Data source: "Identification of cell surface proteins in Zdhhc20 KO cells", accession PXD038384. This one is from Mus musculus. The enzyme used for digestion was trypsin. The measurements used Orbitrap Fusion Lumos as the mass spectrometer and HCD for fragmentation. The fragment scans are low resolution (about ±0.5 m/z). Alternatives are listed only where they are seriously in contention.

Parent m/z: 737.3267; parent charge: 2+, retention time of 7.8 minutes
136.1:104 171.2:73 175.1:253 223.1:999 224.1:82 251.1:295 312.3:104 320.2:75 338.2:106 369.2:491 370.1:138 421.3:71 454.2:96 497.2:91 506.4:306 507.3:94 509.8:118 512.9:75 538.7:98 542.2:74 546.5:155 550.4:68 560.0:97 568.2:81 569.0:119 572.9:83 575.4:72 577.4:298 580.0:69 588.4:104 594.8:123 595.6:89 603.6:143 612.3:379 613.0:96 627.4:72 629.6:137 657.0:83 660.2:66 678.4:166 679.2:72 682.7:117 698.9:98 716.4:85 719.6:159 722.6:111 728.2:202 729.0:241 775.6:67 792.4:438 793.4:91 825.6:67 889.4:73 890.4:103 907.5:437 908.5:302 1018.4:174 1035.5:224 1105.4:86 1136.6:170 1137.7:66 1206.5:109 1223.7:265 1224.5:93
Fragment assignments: 175.1 [y(1) +R], 312.3 [y(2) +H], 369.2 [y(3) +G], 506.4 [y(4) +H], 577.4 [y(5) +A], 678.4 [y(6) +T], 792.4 [y(7) +N], 907.5 [y(8) +D], 454.2 [y(8)(2+)], 1035.5 [y(9) +Q], 1136.6 [y(10) +T], 569.0 [y(10)(2+)], 1223.7 [y(11) +S], 612.3 [y(11)(2+)], 251.1 [b(2) +SY], 338.2 [b(3) +S], 1105.4 [b(10)], 889.4 [y(8)-18], 890.4 [y(8)-17], 560.0 [y(10)-18(2+)], 320.2 [b(3)-18], 421.3 [b(4)-18], 550.4 [b(5)-17], 223.1 [a(2)], 728.2 [precursor-18(2+)], 136.1 [imm Y], 370.1 [y(3) iso1], 507.3 [y(4) iso1], 793.4 [y(7) iso1], 908.5 [y(8) iso1], 1137.7 [y(10) iso1], 1224.5 [y(11) iso1]
Proposed peptide: SYSTQDNTAHGHR
Match confidence: firm, 99%
Chemical formula: C59H88N22O23
Theoretical neutral mass: 1472.6393 Da
Explained intensity: 67%
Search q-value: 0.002
Source protein: Integrin beta-4 (Itgb4, A2A863)
Residues: 1027-1039
Organism: Mus musculus
Specificity: one end was not made by the enzyme
Order not shown by the fragments: S1-Y2